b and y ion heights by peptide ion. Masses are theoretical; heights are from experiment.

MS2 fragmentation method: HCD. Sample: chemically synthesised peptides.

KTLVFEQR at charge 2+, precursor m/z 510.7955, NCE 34
m/z = 892.489, int = 100, label = y_7; m/z = 791.441, int = 98, label = y_6; m/z = 579.289, int = 77, label = y_4; m/z = 678.357, int = 66, label = y_5; m/z = 175.119, int = 45, label = y_1;
m/z = 303.178, int = 25, label = y_2; m/z = 230.150, int = 16, label = b_2; m/z = 432.220, int = 15, label = y_3; m/z = 343.234, int = 5, label = b_3; m/z = 442.302, int = 5, label = b_4;
m/z = 589.371, int = 1, label = b_5; m/z = 718.413, int = 1, label = b_6; m/z = 290.148, int = 1, label = y_4^2+

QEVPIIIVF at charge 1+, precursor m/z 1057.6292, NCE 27
m/z = 357.177, int = 100, label = b_3; m/z = 680.398, int = 60, label = b_6; m/z = 793.482, int = 58, label = b_7; m/z = 701.460, int = 47, label = y_6; m/z = 258.108, int = 39, label = b_2;
m/z = 567.314, int = 37, label = b_5; m/z = 892.550, int = 16, label = b_8; m/z = 454.230, int = 13, label = b_4; m/z = 265.155, int = 8, label = y_2; m/z = 378.239, int = 3, label = y_3;
m/z = 491.323, int = 3, label = y_4

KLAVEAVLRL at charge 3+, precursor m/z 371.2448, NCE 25
m/z = 401.287, int = 100, label = y_3; m/z = 500.355, int = 43, label = y_4; m/z = 571.393, int = 40, label = y_5; m/z = 612.372, int = 38, label = b_6; m/z = 412.292, int = 37, label = b_4;
m/z = 541.334, int = 29, label = b_5; m/z = 288.203, int = 16, label = y_2; m/z = 250.681, int = 12, label = y_4^2+; m/z = 313.223, int = 11, label = b_3; m/z = 132.102, int = 6, label = y_1;
m/z = 271.171, int = 4, label = b_5^2+; m/z = 700.435, int = 3, label = y_6; m/z = 711.440, int = 3, label = b_7; m/z = 286.200, int = 2, label = y_5^2+; m/z = 201.147, int = 2, label = y_3^2+;
m/z = 306.689, int = 2, label = b_6^2+; m/z = 242.186, int = 2, label = b_2; m/z = 490.816, int = 1, label = b_9^2+; m/z = 356.224, int = 1, label = b_7^2+

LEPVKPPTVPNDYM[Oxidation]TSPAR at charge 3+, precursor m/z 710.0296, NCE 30
m/z = 584.259, int = 100, label = y_10^2+; m/z = 243.134, int = 61, label = b_2; m/z = 781.369, int = 52, label = y_14^2+; m/z = 531.289, int = 31, label = y_5; m/z = 1167.510, int = 26, label = y_10;
m/z = 678.324, int = 22, label = y_6; m/z = 943.477, int = 18, label = y_17^2+; m/z = 430.241, int = 16, label = y_4; m/z = 845.417, int = 16, label = y_15^2+; m/z = 343.209, int = 14, label = y_3;
m/z = 961.572, int = 14, label = b_9; m/z = 175.119, int = 13, label = y_1; m/z = 1070.457, int = 12, label = y_9; m/z = 956.414, int = 9, label = y_8; m/z = 1561.732, int = 8, label = y_14;
m/z = 421.197, int = 6, label = y_7^2+; m/z = 633.793, int = 4, label = y_11^2+; m/z = 340.187, int = 3, label = b_3